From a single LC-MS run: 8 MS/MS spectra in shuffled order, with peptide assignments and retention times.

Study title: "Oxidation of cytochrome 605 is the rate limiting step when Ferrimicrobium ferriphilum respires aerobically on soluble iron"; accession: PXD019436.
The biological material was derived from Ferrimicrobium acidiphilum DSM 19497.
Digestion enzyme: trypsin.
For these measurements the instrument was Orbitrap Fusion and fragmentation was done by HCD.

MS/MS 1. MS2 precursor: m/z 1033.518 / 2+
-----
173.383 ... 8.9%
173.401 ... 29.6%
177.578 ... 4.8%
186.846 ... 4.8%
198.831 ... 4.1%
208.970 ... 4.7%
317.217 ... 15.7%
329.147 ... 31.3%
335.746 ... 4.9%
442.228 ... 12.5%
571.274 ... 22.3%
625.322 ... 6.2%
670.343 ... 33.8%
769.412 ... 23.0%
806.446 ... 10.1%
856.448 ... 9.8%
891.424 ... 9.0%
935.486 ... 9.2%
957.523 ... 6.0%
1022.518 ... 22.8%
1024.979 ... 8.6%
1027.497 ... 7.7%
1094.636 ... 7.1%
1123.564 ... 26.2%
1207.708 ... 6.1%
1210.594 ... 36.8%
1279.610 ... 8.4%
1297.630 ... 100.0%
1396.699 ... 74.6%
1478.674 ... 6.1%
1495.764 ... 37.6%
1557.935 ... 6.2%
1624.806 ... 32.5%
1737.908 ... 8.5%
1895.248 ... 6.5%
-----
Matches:
#1 AEQIEVVSSTSQ[+0.9840]FNDIGIK (prob. 0.95)
Ion assignments: 317.217 -> y3 | 329.147 -> b3 | 442.228 -> b4 | 571.274 -> b5 | 670.343 -> b6 | 769.412 -> b7 | 806.446 -> y7 | 856.448 -> b8 | 935.486 -> y8 | 1022.518 -> y9 | 1027.497 -> b10-NH3 | 1123.564 -> y10 | 1210.594 -> y11 | 1279.610 -> y12-H2O | 1297.630 -> y12 | 1396.699 -> y13 | 1495.764 -> y14 | 1624.806 -> y15 | 1737.908 -> y16
Recorded at 35.5 min

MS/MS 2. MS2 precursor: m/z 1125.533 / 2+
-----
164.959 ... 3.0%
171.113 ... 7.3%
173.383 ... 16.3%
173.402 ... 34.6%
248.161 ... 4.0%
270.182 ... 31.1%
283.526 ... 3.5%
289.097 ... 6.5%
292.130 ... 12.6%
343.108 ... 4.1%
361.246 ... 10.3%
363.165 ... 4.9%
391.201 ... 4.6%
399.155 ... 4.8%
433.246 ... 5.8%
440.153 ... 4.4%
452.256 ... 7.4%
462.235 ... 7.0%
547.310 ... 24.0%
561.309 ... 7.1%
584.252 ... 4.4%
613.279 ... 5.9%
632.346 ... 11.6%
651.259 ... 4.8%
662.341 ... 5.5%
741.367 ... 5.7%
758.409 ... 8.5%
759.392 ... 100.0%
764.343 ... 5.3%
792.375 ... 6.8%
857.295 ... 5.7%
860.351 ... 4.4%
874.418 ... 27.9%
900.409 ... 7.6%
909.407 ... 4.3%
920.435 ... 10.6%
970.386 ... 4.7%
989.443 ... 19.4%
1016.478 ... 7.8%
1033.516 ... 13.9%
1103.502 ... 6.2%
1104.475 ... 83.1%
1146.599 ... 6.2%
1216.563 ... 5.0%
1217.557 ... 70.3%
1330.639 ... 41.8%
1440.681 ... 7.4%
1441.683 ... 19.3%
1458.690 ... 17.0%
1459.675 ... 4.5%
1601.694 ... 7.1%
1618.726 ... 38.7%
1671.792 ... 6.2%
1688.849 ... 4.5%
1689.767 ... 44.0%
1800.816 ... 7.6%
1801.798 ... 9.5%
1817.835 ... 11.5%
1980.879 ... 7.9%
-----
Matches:
#1 GLVYQAC[+57.0215]QLIDDDPDGQ[+0.9840]LTK (prob. 0.95)
Ion assignments: 171.113 -> b2 | 248.161 -> y2 | 270.182 -> b3 | 289.097 -> C[+57.0215]Q internal | 292.130 -> YQ internal | 361.246 -> y3 | 363.165 -> YQA internal | 391.201 -> VYQ internal | 433.246 -> b4 | 462.235 -> VYQA internal | 547.310 -> y5 | 561.309 -> b5 | 632.346 -> b6 | 662.341 -> y6 | 759.392 -> y7 | 792.375 -> b7 | 874.418 -> y8 | 900.409 -> y16-H2O 2+ | 909.407 -> y16 2+ | 920.435 -> b8 | 989.443 -> y9 | 1016.478 -> b9-NH3 | 1033.516 -> b9 | 1104.475 -> y10 | 1146.599 -> b10 | 1217.557 -> y11 | 1330.639 -> y12 | 1440.681 -> y13-H2O | 1441.683 -> y13-NH3 | 1458.690 -> y13 | 1601.694 -> y14-NH3 | 1618.726 -> y14 | 1689.767 -> y15 | 1800.816 -> y16-NH3 | 1817.835 -> y16 | 1980.879 -> y17
Recorded at 36.9 min

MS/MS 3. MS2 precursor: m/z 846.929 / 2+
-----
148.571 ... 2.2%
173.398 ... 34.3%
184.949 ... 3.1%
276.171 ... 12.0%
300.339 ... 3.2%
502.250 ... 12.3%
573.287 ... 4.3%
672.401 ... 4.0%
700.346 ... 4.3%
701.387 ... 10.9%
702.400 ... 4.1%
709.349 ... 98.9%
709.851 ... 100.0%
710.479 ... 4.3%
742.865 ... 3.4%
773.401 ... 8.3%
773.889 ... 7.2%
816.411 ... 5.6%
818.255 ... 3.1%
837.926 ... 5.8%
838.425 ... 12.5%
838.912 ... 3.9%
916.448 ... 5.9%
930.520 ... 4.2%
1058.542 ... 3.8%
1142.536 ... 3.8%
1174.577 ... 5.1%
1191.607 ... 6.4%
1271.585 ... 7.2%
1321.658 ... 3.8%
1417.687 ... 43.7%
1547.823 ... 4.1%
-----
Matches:
#1 FKPFDQ[+0.9840]IDKAPEEK (prob. 0.98)
Ion assignments: 276.171 -> b2 | 502.250 -> y4 | 573.287 -> y5 | 700.346 -> b12-H2O 2+ | 701.387 -> y6 | 709.349 -> b12 2+ | 709.851 -> b12 2+ isotope | 773.401 -> y13 2+ | 773.889 -> b13 2+ | 816.411 -> y7 | 837.926 -> precursor-H2O 2+ | 838.425 -> precursor-NH3 2+ | 1058.542 -> y9 | 1174.577 -> b10-NH3 | 1191.607 -> b10 | 1417.687 -> b12
Recorded at 27.0 min

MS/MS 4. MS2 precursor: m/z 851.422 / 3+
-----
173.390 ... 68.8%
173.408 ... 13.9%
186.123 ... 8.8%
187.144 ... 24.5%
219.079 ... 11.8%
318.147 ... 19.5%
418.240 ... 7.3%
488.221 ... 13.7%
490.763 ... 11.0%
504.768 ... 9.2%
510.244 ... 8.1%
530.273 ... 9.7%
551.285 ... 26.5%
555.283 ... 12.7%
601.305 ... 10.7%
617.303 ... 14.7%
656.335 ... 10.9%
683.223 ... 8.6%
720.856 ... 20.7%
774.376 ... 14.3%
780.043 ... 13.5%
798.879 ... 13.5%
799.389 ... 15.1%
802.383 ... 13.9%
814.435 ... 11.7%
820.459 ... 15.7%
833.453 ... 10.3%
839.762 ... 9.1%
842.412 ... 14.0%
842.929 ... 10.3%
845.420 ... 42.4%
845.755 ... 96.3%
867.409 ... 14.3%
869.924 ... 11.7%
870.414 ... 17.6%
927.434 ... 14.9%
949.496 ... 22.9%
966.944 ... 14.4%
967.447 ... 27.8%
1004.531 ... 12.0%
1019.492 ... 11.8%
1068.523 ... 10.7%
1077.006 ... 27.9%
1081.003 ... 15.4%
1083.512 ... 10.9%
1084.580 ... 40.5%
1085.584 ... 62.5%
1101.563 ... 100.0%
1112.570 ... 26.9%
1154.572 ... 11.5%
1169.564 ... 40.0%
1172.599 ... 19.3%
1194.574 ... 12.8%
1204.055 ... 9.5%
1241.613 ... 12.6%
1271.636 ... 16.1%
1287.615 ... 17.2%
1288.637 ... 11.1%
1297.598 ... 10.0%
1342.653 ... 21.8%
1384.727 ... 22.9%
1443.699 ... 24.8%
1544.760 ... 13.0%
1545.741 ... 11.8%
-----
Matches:
#1 TLGKDAIDGHTTTEYEAQ[+0.9840]INFVK (prob. 0.90)
#2 TLGKDAIDGHTTTEYEAQIN[+0.9840]FVK (prob. 0.05)
Same sequence; the site is what is uncertain.
Ion assignments for the first candidate: 187.144 -> a2 | 504.768 -> b10 2+ | 555.283 -> b11 2+ | 656.335 -> b13 2+ | 720.856 -> b14 2+ | 780.043 -> y21 3+ | 802.383 -> b15 2+ | 814.435 -> b8 | 820.459 -> y7 | 845.420 -> precursor-H2O 3+ | 845.755 -> precursor-NH3 3+ | 869.924 -> y15 2+ | 927.434 -> y16 2+ | 949.496 -> y8 | 966.944 -> b18 2+ | 967.447 -> b18 2+ isotope | 1019.492 -> y18 2+ | 1077.006 -> y19 2+ | 1112.570 -> y9 | 1169.564 -> y21 2+ | 1194.574 -> b22-H2O 2+ | 1241.613 -> y10 | 1342.653 -> y11 | 1443.699 -> y12 | 1544.760 -> y13
Recorded at 31.3 min

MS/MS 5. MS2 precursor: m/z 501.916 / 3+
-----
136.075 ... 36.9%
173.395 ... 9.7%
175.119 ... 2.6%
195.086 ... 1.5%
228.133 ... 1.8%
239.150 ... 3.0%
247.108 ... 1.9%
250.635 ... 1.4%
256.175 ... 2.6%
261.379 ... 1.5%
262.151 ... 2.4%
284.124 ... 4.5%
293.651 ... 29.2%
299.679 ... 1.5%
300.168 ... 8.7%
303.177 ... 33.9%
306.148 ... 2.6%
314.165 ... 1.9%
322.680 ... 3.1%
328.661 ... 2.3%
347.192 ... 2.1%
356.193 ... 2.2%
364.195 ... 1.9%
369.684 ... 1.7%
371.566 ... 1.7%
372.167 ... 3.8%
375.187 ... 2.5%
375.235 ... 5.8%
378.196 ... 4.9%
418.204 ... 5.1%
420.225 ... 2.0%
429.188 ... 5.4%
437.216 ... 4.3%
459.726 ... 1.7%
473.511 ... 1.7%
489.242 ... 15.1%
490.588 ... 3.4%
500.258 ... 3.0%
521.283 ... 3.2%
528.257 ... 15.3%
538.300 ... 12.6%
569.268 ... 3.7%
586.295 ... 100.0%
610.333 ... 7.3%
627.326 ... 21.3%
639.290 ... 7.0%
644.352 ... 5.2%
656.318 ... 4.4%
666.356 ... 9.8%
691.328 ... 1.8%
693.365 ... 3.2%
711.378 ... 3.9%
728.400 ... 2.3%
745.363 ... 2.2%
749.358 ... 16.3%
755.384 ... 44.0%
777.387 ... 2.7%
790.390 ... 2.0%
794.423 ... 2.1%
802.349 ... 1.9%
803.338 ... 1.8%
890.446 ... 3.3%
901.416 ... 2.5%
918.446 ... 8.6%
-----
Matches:
#1 AYHGVVQYPADQR (prob. 0.99)
Ion assignments: 136.075 -> imm. Y | 175.119 -> y1 | 195.086 -> HG internal | 228.133 -> VQ internal | 284.124 -> PAD internal | 293.651 -> y5 2+ | 303.177 -> y2 | 314.165 -> b6 2+ | 369.684 -> b7-NH3 2+ | 372.167 -> b3 | 375.187 -> y6 2+ | 378.196 -> b7 2+ | 418.204 -> y3 | 429.188 -> b4 | 459.726 -> b8 2+ | 489.242 -> y4 | 500.258 -> a5 | 528.257 -> b5 | 569.268 -> y5-NH3 | 586.295 -> y5 | 627.326 -> b6 | 749.358 -> y6 | 755.384 -> b7 | 890.446 -> a8 | 901.416 -> b8-NH3 | 918.446 -> b8
Recorded at 21.8 min

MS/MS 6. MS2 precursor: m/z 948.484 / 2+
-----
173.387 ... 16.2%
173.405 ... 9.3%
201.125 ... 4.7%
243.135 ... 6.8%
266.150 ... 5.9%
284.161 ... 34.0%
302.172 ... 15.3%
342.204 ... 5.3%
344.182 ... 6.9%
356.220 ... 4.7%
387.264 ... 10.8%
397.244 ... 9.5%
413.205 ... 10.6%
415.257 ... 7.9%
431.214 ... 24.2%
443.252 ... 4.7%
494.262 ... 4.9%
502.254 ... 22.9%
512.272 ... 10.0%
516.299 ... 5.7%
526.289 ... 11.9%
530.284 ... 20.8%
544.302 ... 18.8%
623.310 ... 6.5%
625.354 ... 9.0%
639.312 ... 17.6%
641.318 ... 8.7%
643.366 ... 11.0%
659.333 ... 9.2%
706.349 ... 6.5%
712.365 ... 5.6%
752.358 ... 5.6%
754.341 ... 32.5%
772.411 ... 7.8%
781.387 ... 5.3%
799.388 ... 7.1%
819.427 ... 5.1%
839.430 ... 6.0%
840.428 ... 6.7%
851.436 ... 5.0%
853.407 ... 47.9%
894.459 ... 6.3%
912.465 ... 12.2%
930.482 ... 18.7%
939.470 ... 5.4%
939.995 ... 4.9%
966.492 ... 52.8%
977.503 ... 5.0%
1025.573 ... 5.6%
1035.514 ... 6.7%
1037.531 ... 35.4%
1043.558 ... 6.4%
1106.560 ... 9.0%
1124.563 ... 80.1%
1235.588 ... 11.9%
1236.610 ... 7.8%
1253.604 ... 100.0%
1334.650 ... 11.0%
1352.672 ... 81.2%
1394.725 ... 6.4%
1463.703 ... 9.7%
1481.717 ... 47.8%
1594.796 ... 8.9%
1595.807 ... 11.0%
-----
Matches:
#1 ISTLEVESALVDHPSVAE (prob. 0.99)
Ion assignments: 201.125 -> b2 | 243.135 -> LE internal | 284.161 -> b3-H2O | 302.172 -> b3 | 342.204 -> LEV internal | 344.182 -> TLE internal | 387.264 -> a4 | 397.244 -> b4-H2O | 415.257 -> b4 | 431.214 -> STLE internal | 443.252 -> TLEV internal | 502.254 -> y5 | 526.289 -> b5-H2O | 544.302 -> b5 | 625.354 -> b6-H2O | 639.312 -> y6 | 643.366 -> b6 | 754.341 -> y7 | 772.411 -> b7 | 853.407 -> y8 | 912.465 -> b9-H2O | 930.482 -> b9 | 966.492 -> y9 | 1037.531 -> y10 | 1043.558 -> b10 | 1106.560 -> y11-H2O | 1124.563 -> y11 | 1235.588 -> y12-H2O | 1253.604 -> y12 | 1352.672 -> y13 | 1394.725 -> b13 | 1463.703 -> y14-H2O | 1481.717 -> y14 | 1594.796 -> y15 | 1595.807 -> y15 isotope
Recorded at 36.9 min

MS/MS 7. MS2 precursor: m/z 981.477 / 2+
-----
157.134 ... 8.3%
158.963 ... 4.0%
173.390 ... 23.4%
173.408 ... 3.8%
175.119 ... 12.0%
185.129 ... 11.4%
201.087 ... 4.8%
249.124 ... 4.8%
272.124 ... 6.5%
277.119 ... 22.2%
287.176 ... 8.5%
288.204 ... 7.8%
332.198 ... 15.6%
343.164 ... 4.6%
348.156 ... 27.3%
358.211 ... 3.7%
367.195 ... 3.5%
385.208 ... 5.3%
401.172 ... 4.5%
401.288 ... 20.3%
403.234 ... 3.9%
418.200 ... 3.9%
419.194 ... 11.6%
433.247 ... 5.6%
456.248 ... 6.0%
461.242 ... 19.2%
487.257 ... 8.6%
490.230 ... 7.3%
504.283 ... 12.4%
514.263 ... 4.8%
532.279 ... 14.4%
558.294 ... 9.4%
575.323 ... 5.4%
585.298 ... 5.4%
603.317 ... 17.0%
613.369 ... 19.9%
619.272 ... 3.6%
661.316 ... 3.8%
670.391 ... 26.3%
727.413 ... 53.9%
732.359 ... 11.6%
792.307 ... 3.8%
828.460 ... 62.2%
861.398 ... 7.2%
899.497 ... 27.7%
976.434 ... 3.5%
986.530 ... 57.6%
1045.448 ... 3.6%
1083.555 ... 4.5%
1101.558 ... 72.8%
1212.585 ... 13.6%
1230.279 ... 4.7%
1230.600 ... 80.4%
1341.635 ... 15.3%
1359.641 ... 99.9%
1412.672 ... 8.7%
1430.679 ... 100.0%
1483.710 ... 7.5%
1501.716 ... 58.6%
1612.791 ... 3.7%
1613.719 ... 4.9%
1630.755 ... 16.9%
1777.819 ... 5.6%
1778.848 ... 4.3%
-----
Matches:
#1 ALFEAAQ[+0.9840]EDSATGGPDLLR (prob. 0.99)
Ion assignments: 157.134 -> a2 | 175.119 -> y1 | 185.129 -> b2 | 201.087 -> EA internal | 249.124 -> FE-CO internal | 272.124 -> EAA internal | 277.119 -> FE internal | 288.204 -> y2 | 332.198 -> b3 | 348.156 -> FEA internal | 401.288 -> y3 | 419.194 -> FEAA internal | 433.247 -> a4 | 461.242 -> b4 | 504.283 -> a5 | 514.263 -> b5-H2O | 532.279 -> b5 | 575.323 -> a6 | 603.317 -> b6 | 613.369 -> y5 | 670.391 -> y6 | 727.413 -> y7 | 732.359 -> b7 | 828.460 -> y8 | 861.398 -> b8 | 899.497 -> y9 | 976.434 -> b9 | 986.530 -> y10 | 1045.448 -> b10-H2O | 1083.555 -> y11-H2O | 1101.558 -> y11 | 1212.585 -> y12-H2O | 1230.600 -> y12 | 1341.635 -> y13-H2O | 1359.641 -> y13 | 1412.672 -> y14-H2O | 1430.679 -> y14 | 1483.710 -> y15-H2O | 1501.716 -> y15 | 1630.755 -> y16 | 1777.819 -> y17
Recorded at 36.7 min

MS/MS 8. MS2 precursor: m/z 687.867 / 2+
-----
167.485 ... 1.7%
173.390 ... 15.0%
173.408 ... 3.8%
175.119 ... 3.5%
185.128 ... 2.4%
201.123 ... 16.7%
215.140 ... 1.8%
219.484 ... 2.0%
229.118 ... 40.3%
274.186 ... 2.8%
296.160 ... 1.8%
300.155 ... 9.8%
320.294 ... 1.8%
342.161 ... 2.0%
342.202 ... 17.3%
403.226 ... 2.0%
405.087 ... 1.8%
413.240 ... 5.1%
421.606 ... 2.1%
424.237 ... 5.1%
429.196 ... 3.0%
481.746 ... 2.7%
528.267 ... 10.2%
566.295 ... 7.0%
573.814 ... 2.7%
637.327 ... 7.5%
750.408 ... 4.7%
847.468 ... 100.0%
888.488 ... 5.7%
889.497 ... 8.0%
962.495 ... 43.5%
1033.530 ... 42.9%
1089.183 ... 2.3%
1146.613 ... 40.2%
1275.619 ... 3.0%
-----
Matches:
#1 VELADPLAYEVR (prob. 0.99)
Ion assignments: 175.119 -> y1 | 185.128 -> LA internal | 201.123 -> a2 | 229.118 -> b2 | 274.186 -> y2 | 300.155 -> LAD internal | 342.202 -> b3 | 403.226 -> y3 | 413.240 -> b4 | 424.237 -> y7 2+ | 429.196 -> ELAD internal | 481.746 -> y8 2+ | 528.267 -> b5 | 566.295 -> y4 | 573.814 -> y10 2+ | 637.327 -> y5 | 750.408 -> y6 | 847.468 -> y7 | 962.495 -> y8 | 1033.530 -> y9 | 1146.613 -> y10
Recorded at 35.4 min